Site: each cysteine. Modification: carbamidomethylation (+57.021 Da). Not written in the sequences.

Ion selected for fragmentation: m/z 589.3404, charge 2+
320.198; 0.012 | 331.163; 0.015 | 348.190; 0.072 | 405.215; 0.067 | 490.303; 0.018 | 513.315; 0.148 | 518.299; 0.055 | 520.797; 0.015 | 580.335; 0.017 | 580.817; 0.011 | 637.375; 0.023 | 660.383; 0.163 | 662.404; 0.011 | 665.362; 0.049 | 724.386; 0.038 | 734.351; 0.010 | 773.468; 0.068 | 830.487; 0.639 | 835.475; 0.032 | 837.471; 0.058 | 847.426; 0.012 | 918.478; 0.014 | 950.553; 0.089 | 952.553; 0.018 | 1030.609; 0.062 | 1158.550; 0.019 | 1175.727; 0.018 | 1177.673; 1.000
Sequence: FK(+72.02)GLFPAGIR (90%)
Modifications: lactylation on K2; Chemical formula: C57H88N14O13; Monoisotopic mass: 1176.6655 Da; Intensity explained: 88%; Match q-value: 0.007; Neutral mass: 1176.666 Da
Peaks accounted for:
* 320.198 = a2+
* 331.163 = b2-NH3+
* 348.190 = b2+
* 405.215 = b3+
* 490.303 = a4+
* 513.315 = y5+
* 518.299 = b4+
* 580.335 = parent-H2O++
* 580.817 = parent-NH3++
* 637.375 = a5+
* 660.383 = y6+
* 665.362 = b5+
* 773.468 = y7+
* 830.487 = y8+
* 1030.609 = y9+
* 1177.673 = parent+

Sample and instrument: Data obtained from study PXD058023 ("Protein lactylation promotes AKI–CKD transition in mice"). The analysed material came from Mus musculus. Experimental condition: material: kidney. Enzymatic digestion was performed using trypsin. Source instrument: timsTOF Pro. Peaks come from MaxQuant's processed lists, in which most multiply charged fragments are given as 1+.